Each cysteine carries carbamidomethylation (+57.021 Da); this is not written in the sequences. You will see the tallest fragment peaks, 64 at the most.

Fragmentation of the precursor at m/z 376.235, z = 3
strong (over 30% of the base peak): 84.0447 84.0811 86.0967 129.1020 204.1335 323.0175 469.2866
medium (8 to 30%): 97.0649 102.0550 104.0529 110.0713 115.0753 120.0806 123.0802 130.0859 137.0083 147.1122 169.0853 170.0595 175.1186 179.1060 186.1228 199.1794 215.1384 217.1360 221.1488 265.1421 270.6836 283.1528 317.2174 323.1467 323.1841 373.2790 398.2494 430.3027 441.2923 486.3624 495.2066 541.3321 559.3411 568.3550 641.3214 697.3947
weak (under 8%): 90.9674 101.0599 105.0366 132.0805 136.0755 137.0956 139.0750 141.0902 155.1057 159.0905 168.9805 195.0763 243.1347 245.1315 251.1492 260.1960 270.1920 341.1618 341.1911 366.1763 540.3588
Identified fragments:
147.1122: y1
204.1335: y2
317.2174: y3
430.3027: y4
559.3411: y5
270.1920: b2
398.2494: b3
469.2866: b4
568.3550: b5
697.3947: b6
129.1020: y1-H2O
130.0859: y1-NH3
186.1228: y2-H2O
541.3321: y5-H2O
441.2923: a4
540.3588: a5
84.0447: imm(E-H2O)
84.0811: imm(K-NH3)
86.0967: imm(L/I)
102.0550: imm(E)
Potential peptides:
#1 LRQAVELLGK (near certain)
Modified residues: none
Share of listed intensity explained: 48%
Cleavages seen: 8 of 9
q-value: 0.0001
Observed mass: 1125.683 Da
Order not fixed by the main ion series: L1-R2

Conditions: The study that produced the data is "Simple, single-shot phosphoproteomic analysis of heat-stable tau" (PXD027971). Species in the dataset: Macaca mulatta and Rattus norvegicus. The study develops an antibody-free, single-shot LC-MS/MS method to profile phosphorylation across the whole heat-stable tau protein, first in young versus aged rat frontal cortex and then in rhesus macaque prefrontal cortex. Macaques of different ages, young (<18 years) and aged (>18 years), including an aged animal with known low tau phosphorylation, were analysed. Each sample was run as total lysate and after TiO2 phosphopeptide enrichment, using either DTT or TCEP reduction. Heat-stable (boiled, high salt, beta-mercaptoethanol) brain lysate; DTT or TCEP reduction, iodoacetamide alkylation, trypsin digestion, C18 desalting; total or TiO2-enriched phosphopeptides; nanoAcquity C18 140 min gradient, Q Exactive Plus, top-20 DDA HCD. The peptides come from proteins digested with trypsin.